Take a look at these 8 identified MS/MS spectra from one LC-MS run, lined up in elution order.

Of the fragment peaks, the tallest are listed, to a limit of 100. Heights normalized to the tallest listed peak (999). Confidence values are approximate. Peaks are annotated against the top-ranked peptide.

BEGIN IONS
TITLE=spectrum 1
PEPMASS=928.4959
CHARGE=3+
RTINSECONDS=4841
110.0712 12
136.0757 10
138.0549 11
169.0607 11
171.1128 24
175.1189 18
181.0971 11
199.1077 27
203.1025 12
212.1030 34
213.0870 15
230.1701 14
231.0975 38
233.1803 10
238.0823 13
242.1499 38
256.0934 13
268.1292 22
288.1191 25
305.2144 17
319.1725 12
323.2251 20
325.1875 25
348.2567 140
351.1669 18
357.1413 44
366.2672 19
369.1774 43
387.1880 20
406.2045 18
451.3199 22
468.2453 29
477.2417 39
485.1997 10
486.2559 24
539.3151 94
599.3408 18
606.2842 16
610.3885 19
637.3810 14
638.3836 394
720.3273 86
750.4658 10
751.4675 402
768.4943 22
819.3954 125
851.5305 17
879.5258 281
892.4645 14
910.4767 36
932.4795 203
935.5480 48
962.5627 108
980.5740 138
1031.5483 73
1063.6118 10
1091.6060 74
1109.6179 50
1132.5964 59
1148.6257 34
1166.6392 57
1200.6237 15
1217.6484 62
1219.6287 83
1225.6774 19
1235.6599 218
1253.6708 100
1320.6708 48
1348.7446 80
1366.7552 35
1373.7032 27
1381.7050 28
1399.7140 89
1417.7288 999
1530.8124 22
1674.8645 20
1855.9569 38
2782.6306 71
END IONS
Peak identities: {"175.1189": "y1", "319.1725": "y3", "406.2045": "y4", "477.2417": "y5", "606.2842": "y6", "720.3273": "y7", "819.3954": "y8", "932.4795": "y9", "1031.5483": "y10", "1132.5964": "y11", "1219.6287": "y12", "1320.6708": "y13", "1417.7288": "y14", "1530.8124": "y15", "1674.8645": "y17", "539.3151": "b2", "638.3836": "b3", "751.4675": "b4", "879.5258": "b5", "980.5740": "b6", "1109.6179": "b7", "1166.6392": "b8", "1253.6708": "b9", "1366.7552": "b10", "1399.7140": "y14-H2O", "962.5627": "b6-H2O", "1091.6060": "b7-H2O", "1148.6257": "b8-H2O", "1235.6599": "b9-H2O", "1348.7446": "b10-H2O", "610.3885": "a3", "851.5305": "a5", "1225.6774": "a9", "171.1128": "internal AV", "181.0971": "internal PT-H2O", "199.1077": "internal PT", "203.1025": "internal TE-CO", "213.0870": "internal TE-H2O", "231.0975": "internal TE", "242.1499": "internal LQ", "288.1191": "internal TEG", "387.1880": "internal EGSI", "486.2559": "internal PTSTV", "599.3408": "internal PTSTVI", "136.0757": "imm Y", "305.2144": "intact tag"}
Proposed peptides:
- (tmtpro)-YAVLQTEGSIPTSTVIVNEASGSR - 99%
Error: -0.5 ppm | Intensity explained: 83%

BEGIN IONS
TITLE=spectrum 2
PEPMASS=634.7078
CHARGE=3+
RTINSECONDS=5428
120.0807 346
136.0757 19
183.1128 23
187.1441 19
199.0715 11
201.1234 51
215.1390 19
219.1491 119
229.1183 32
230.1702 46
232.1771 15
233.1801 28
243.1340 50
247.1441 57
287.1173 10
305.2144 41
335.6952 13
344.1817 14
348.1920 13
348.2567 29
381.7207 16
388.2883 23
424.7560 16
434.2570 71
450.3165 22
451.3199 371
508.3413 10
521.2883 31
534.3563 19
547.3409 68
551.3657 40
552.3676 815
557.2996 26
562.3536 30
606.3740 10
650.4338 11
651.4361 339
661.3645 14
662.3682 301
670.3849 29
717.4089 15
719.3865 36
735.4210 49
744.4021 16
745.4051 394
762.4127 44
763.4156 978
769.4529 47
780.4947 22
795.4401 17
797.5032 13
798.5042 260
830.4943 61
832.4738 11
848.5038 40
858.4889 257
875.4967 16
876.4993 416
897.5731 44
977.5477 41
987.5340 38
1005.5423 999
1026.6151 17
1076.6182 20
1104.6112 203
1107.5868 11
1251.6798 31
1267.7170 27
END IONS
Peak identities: {"451.3199": "y1", "552.3676": "y2", "651.4361": "y3", "798.5042": "y4", "897.5731": "y5", "1026.6151": "y6", "434.2570": "b1", "547.3409": "b2", "662.3682": "b3", "763.4156": "b4", "876.4993": "b5", "1005.5423": "b6", "1104.6112": "b7", "1251.6798": "b8", "534.3563": "y2-H2O", "780.4947": "y4-H2O", "745.4051": "b4-H2O", "858.4889": "b5-H2O", "987.5340": "b6-H2O", "735.4210": "a4", "848.5038": "a5", "977.5477": "a6", "1076.6182": "a7", "183.1128": "internal VT-H2O", "187.1441": "internal TI-CO", "201.1234": "internal VT", "215.1390": "internal TI", "219.1491": "internal VF-CO", "229.1183": "internal LD", "243.1340": "internal IE", "247.1441": "internal VF", "344.1817": "internal TIE", "348.1920": "internal FVT", "120.0807": "imm F", "305.2144": "intact tag"}
Proposed peptides:
- (tmtpro)-ELDTIEVFVTK(tmtpro) - 99%
Error: +0.5 ppm | Intensity explained: 90%

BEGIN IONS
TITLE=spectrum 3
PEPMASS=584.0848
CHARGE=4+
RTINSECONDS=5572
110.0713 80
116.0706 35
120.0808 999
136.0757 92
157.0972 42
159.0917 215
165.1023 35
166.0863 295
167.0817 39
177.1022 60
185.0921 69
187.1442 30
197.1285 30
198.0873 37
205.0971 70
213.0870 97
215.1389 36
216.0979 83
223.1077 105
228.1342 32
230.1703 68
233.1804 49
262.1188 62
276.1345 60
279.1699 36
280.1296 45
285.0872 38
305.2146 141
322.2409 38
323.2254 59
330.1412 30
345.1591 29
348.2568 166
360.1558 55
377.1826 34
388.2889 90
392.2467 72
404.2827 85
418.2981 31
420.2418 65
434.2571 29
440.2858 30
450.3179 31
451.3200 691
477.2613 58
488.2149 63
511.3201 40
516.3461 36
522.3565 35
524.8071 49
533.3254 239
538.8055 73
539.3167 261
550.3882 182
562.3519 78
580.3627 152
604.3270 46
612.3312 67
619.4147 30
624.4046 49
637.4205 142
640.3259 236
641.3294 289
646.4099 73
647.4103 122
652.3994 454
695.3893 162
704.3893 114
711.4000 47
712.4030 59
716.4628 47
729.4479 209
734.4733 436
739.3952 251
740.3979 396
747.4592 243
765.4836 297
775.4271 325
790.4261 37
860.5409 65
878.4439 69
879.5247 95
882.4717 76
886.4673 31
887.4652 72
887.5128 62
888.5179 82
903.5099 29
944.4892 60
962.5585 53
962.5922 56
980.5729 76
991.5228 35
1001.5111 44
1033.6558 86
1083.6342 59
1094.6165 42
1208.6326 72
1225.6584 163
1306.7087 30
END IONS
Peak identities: {"451.3200": "y1", "550.3882": "y2", "637.4205": "y3", "734.4733": "y4", "392.2467": "b1", "539.3167": "b2", "652.3994": "b3", "765.4836": "b4", "879.5247": "b5", "980.5729": "b6", "1094.6165": "b7", "1225.6584": "b8", "619.4147": "y3-H2O", "716.4628": "y4-H2O", "962.5585": "b6-H2O", "1208.6326": "b8-NH3", "1306.7087": "b9-H2O", "511.3201": "a2", "624.4046": "a3", "330.1412": "internal NTN", "345.1591": "internal NMV", "120.0808": "imm F", "305.2146": "intact tag"}
Proposed peptides:
- (tmtpro)-SFLLNTNMVFQPSVK(tmtpro) - 99%
Error: -0.4 ppm | Intensity explained: 39%

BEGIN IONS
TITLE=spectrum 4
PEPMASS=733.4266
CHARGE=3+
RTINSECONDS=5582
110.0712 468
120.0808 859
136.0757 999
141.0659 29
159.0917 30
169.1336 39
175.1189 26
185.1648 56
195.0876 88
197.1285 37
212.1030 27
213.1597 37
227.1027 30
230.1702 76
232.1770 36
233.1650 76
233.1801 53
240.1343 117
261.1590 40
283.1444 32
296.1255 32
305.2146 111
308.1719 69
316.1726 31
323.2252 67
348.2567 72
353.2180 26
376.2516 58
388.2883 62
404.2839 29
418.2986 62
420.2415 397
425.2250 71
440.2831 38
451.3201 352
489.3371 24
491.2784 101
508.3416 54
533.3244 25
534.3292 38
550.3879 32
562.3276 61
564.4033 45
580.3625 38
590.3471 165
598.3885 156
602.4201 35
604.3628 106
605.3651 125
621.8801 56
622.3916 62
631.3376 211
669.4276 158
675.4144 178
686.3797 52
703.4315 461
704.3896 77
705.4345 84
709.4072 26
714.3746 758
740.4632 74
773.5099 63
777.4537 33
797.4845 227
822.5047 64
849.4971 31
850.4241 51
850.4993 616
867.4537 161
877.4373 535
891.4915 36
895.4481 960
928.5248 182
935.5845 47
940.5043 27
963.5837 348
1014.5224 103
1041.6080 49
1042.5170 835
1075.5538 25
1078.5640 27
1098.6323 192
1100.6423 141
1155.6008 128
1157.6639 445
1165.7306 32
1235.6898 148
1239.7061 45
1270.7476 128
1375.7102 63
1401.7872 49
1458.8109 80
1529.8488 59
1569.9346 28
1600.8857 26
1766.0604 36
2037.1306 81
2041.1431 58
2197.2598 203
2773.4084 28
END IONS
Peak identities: {"451.3201": "y1", "598.3885": "y2", "669.4276": "y3", "740.4632": "y4", "797.4845": "y5", "928.5248": "y6", "1041.6080": "y7", "1098.6323": "y8", "1235.6898": "y9", "376.2516": "b1", "491.2784": "b2", "590.3471": "b3", "703.4315": "b4", "850.4993": "b5", "963.5837": "b6", "1100.6423": "b7", "1157.6639": "b8", "1270.7476": "b9", "1401.7872": "b10", "1458.8109": "b11", "1529.8488": "b12", "1600.8857": "b13", "348.2567": "a1", "822.5047": "a5", "935.5845": "a6", "308.1719": "internal IHG", "110.0712": "imm H", "120.0808": "imm F", "305.2146": "intact tag"}
Proposed peptides:
- (tmtpro)-ADVLFIHGLMGAAFK(tmtpro) - 99%
Error: +0.0 ppm | Intensity explained: 42%

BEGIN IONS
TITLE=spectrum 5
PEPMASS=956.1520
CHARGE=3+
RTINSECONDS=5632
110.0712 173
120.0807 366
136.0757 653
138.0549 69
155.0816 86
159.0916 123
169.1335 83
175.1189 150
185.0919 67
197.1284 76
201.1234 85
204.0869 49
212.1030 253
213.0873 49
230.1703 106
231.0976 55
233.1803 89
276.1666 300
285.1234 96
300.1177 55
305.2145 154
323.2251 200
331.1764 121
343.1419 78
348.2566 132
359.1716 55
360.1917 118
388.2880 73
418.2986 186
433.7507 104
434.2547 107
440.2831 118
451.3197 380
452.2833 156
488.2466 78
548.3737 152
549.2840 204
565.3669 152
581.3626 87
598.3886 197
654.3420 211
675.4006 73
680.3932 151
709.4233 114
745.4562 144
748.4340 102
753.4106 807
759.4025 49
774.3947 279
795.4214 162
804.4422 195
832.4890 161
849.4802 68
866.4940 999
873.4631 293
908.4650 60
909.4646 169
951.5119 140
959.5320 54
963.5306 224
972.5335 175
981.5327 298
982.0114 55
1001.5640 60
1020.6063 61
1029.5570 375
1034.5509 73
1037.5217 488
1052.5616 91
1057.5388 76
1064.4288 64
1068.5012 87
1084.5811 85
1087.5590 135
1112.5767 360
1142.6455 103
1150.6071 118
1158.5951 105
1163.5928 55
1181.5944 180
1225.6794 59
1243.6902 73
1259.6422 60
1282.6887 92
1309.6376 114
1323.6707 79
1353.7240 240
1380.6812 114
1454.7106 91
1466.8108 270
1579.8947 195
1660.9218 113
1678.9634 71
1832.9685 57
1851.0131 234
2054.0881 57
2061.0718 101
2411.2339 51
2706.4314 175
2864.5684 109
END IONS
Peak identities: {"451.3197": "y1", "598.3886": "y2", "745.4562": "y3", "832.4890": "y4", "963.5306": "y5", "434.2547": "b1", "549.2840": "b2", "774.3947": "b4", "873.4631": "b5", "972.5335": "b6", "1087.5590": "b7", "1158.5951": "b8", "1259.6422": "b9", "581.3626": "y2-NH3", "120.0807": "imm F", "305.2145": "intact tag"}
Proposed peptides:
- (tmtpro)-EDPQVVDATENSNSIMSFFK(tmtpro) - 99%
Error: -0.3 ppm | Intensity explained: 20%

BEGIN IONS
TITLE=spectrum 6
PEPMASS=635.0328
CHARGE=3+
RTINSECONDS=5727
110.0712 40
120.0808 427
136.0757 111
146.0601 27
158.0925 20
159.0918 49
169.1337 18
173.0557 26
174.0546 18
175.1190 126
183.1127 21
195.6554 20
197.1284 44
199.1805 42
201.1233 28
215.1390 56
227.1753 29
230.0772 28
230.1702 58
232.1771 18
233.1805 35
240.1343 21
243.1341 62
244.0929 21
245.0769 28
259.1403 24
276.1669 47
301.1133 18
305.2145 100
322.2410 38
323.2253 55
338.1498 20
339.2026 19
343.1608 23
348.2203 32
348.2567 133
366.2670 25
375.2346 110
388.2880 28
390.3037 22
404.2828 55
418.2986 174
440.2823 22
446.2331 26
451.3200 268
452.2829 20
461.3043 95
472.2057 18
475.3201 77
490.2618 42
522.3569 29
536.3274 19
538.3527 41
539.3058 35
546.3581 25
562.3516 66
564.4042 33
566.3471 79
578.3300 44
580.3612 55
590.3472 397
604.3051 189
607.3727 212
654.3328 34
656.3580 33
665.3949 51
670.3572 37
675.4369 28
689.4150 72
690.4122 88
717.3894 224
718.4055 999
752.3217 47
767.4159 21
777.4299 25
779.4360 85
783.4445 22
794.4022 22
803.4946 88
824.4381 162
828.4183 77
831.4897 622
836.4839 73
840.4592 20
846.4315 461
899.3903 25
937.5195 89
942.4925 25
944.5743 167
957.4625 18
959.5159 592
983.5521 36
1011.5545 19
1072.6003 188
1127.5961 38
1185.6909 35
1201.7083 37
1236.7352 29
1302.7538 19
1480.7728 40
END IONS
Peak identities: {"175.1190": "y1", "276.1669": "y2", "375.2346": "y3", "490.2618": "y4", "604.3051": "y5", "717.3894": "y6", "846.4315": "y7", "959.5159": "y8", "1072.6003": "y9", "1185.6909": "y10", "418.2986": "b1", "475.3201": "b2", "590.3472": "b3", "718.4055": "b4", "831.4897": "b5", "944.5743": "b6", "158.0925": "y1-NH3", "259.1403": "y2-NH3", "828.4183": "y7-H2O", "942.4925": "y8-NH3", "390.3037": "a1", "562.3516": "a3", "690.4122": "a4", "803.4946": "a5", "173.0557": "internal GD", "183.1127": "internal VT-H2O", "199.1805": "internal LL-CO", "201.1233": "internal VT", "215.1390": "internal LE-CO", "227.1753": "internal LL", "230.0772": "internal ND", "243.1341": "internal LE", "244.0929": "internal DQ", "301.1133": "internal GDQ", "343.1608": "internal IND", "472.2057": "internal EIND", "305.2145": "intact tag"}
Proposed peptides:
- (tmtpro)-IGDQLLLEINDVTR - 99%
Error: +1.0 ppm | Intensity explained: 61%

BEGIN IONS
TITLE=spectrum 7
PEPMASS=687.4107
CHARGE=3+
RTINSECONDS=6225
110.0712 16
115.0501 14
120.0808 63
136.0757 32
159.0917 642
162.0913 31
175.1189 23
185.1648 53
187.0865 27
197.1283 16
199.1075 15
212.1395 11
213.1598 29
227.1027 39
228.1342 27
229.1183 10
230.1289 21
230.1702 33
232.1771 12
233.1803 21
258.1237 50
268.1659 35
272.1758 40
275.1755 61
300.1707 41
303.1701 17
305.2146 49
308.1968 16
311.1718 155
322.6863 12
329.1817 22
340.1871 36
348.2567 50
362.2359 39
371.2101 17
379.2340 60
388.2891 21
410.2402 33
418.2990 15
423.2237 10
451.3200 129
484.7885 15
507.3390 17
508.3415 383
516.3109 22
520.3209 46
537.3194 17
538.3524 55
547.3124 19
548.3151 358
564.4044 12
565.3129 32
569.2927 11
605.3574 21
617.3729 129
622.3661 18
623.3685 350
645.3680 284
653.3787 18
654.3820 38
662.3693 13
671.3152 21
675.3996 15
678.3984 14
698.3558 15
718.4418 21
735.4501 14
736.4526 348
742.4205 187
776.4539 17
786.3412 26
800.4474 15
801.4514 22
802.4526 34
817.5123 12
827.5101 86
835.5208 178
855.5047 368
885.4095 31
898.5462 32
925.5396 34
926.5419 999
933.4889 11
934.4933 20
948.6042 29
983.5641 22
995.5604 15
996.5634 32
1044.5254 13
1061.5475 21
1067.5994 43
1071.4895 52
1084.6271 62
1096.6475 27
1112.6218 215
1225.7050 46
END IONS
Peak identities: {"451.3200": "y1", "508.3415": "y2", "623.3685": "y3", "736.4526": "y4", "835.5208": "y5", "948.6042": "y6", "362.2359": "b1", "548.3151": "b2", "645.3680": "b3", "742.4205": "b4", "855.5047": "b5", "926.5419": "b6", "1112.6218": "b7", "1225.7050": "b8", "605.3574": "y3-H2O", "718.4418": "y4-H2O", "817.5123": "y5-H2O", "520.3209": "a2", "617.3729": "a3", "827.5101": "a5", "898.5462": "a6", "1084.6271": "a7", "185.1648": "internal LV-CO", "213.1598": "internal LV", "229.1183": "internal ID", "230.1289": "internal AW-CO", "258.1237": "internal AW", "272.1758": "internal WL-CO", "300.1707": "internal WL", "308.1968": "internal PPL", "371.2101": "internal LAW", "379.2340": "internal PPLA", "565.3129": "internal PPLAW", "678.3984": "internal PPLAWL", "159.0917": "imm W", "305.2146": "intact tag"}
Proposed peptides:
- (tmtpro)-GWPPLAWLVIDGK(tmtpro) - 99%
Error: -0.6 ppm | Intensity explained: 77%

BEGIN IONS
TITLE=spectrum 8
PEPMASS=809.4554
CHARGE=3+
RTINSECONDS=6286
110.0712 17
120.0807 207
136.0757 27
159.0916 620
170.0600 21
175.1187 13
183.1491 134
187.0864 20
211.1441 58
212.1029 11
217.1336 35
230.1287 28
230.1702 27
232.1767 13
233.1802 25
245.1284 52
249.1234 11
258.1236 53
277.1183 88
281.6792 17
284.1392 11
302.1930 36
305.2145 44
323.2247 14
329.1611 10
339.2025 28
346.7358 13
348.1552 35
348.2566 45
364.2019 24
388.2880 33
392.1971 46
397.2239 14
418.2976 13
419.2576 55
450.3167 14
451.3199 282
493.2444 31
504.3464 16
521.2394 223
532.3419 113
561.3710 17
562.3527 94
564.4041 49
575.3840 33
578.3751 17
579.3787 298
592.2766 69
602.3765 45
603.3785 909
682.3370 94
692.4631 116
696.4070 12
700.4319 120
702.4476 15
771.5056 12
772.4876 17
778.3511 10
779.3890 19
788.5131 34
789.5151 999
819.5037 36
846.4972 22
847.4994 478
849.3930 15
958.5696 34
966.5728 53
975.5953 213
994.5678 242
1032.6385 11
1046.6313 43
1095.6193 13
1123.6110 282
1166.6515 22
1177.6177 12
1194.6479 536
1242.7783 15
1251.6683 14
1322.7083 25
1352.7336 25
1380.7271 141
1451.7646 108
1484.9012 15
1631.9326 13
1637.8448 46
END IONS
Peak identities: {"451.3199": "y1", "579.3787": "y2", "692.4631": "y3", "346.7358": "y3++", "789.5151": "y4", "975.5953": "y5", "1046.6313": "y6", "419.2576": "b1", "532.3419": "b2", "603.3785": "b3", "700.4319": "b4", "847.4994": "b5", "994.5678": "b6", "1123.6110": "b7", "1194.6479": "b8", "1380.7271": "b9", "1451.7646": "b10", "1637.8448": "b11", "561.3710": "y2-H2O", "562.3527": "y2-NH3", "281.6792": "y2-NH3++", "771.5056": "y4-H2O", "772.4876": "y4-NH3", "958.5696": "y5-NH3", "1177.6177": "b8-NH3", "504.3464": "a2", "575.3840": "a3", "819.5037": "a5", "966.5728": "a6", "1095.6193": "a7", "1166.6515": "a8", "1352.7336": "a9", "183.1491": "internal PI-CO", "211.1441": "internal PI", "217.1336": "internal PF-CO", "230.1287": "internal AW-CO", "245.1284": "internal PF", "249.1234": "internal FE-CO", "258.1236": "internal AW", "277.1183": "internal FE", "284.1392": "internal WP", "329.1611": "internal AWA", "339.2025": "internal PIQ", "348.1552": "internal FEA", "392.1971": "internal PFF", "397.2239": "internal WPI", "521.2394": "internal PFFE", "592.2766": "internal PFFEA", "778.3511": "internal PFFEAW", "120.0807": "imm F", "159.0916": "imm W", "305.2145": "intact tag"}
Proposed peptides:
- (tmtpro)-NLAPFFEAWAWPIQK(tmtpro) - 99%
Error: +0.0 ppm | Intensity explained: 90%

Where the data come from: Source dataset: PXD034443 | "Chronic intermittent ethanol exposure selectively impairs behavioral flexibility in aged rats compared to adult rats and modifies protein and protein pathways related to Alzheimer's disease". Organism(s): Rattus norvegicus. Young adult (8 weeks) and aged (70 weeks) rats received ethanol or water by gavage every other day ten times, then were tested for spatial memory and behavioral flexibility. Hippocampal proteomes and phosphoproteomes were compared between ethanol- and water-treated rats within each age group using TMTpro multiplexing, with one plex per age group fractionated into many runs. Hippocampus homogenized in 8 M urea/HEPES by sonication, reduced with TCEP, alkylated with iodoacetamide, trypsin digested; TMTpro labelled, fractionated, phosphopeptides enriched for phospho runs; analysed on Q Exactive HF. Experimental condition: material: hippocampus; time: aged (70 weeks old at start); tmt mix: ethanol gavage and water gavage rats; fraction: 1. The proteins had been digested by trypsin. Spectrometer: Q Exactive HF.